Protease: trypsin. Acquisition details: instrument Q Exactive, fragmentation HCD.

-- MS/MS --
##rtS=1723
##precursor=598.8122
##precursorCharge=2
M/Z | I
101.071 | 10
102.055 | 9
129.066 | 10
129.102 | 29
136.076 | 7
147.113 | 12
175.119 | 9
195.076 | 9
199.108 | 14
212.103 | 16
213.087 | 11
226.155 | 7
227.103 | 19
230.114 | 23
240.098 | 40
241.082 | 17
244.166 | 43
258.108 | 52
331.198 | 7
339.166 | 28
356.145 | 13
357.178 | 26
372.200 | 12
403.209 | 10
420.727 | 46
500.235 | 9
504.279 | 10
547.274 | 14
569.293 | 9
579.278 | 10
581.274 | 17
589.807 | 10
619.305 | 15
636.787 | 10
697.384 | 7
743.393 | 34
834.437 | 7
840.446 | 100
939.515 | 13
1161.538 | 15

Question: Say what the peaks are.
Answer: 101.071 = a1, 102.055 = immonium E, 129.102 = y1-H2O, 147.113 = y1, 199.108 = internal-EP-CO, 226.155 = y2-H2O, 227.103 = internal-EP, 230.114 = a2, 240.098 = b2-H2O, 241.082 = b2-NH3, 244.166 = y2, 258.108 = b2, 339.166 = b3-H2O, 357.178 = b3, 372.200 = y7^2, 420.727 = y8^2, 500.235 = internal-PVSSE, 547.274 = y5, 589.807 = prec-H2O^2, 743.393 = y7, 840.446 = y8, 939.515 = y9

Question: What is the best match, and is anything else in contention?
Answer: QEVPPVSSEPK
Probability: 99%

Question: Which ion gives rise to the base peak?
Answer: Assignment for m/z 840.446: y8, i.e. the last 8 residues (PPVSSEPK), charge 1+.

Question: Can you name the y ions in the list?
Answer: y1, y2, y5, y7, y8 and y9.

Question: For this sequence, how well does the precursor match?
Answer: The calculated m/z is 598.8115, so the error is +1.2 ppm.